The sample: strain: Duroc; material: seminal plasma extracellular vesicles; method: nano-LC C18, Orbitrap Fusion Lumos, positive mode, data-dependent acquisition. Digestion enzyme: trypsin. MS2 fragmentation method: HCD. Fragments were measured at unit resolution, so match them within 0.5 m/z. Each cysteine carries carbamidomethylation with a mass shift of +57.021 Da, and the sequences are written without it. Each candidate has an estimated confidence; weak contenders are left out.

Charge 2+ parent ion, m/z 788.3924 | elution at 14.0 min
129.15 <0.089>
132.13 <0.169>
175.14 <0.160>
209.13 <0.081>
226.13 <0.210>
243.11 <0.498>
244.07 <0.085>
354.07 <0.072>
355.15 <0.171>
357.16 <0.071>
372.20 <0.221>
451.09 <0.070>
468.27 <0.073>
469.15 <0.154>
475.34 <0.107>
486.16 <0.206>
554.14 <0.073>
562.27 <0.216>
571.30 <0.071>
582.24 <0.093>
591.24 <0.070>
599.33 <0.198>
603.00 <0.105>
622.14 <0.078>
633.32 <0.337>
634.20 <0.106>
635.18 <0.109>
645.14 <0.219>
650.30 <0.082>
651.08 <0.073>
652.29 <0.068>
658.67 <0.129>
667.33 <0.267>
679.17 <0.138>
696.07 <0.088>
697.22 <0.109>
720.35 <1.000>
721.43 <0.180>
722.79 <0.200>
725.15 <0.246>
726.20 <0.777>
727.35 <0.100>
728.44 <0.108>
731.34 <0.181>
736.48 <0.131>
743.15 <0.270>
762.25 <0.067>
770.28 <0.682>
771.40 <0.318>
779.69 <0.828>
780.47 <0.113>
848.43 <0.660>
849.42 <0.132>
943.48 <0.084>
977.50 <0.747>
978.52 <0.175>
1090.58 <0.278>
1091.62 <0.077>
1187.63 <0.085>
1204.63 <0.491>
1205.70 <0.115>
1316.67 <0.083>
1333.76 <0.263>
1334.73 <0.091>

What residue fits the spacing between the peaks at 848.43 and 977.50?
The gap amounts to 129.07; the matching residue is glutamate (E) at residue mass 129.04.

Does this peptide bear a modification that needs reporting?
No.

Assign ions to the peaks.
| m/z | ion |
|---|---|
| 720.35 | y7 |
| 779.69 | precursor-H2O 2+ |
| 977.50 | y9 |
| 848.43 | y8 |
| 243.11 | b2 |
| 1204.63 | y11 |
| 633.32 | y6 |
| 1090.58 | y10 |
| 667.33 | y12 2+ |
| 1333.76 | y12 |
| 372.20 | b3 |
| 562.27 | y5 |
| 226.13 | b2-NH3 |
| 486.16 | b4 |
| 599.33 | b5 |
| 731.34 | y13 2+ |
| 721.43 | y7 M+1 |
| 978.52 | y9 M+1 |
| 355.15 | b3-NH3 |
| 175.14 | y1 |
| 469.15 | b4-NH3 |
| 849.42 | y8 M+1 |
| 1205.70 | y11 M+1 |
| 728.44 | b6 |
| 475.34 | y4 |
| 634.20 | y6 M+1 |
| 603.00 | y11 2+ |
| 582.24 | b5-NH3 |
| 1334.73 | y12 M+1 |
| 1187.63 | y11-NH3 |
| 943.48 | b8 |
| 1316.67 | y12-NH3 |
| 1091.62 | y10 M+1 |
| 468.27 | b4-H2O |
| 354.07 | b3-H2O |
| 571.30 | a5 |

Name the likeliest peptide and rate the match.
NQENLEKSASSNVR
Conf.: 99%
Also possible: none close

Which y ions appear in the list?
y1, y4, y5, y6, y7, y8, y9, y10, y11, y12 and y13.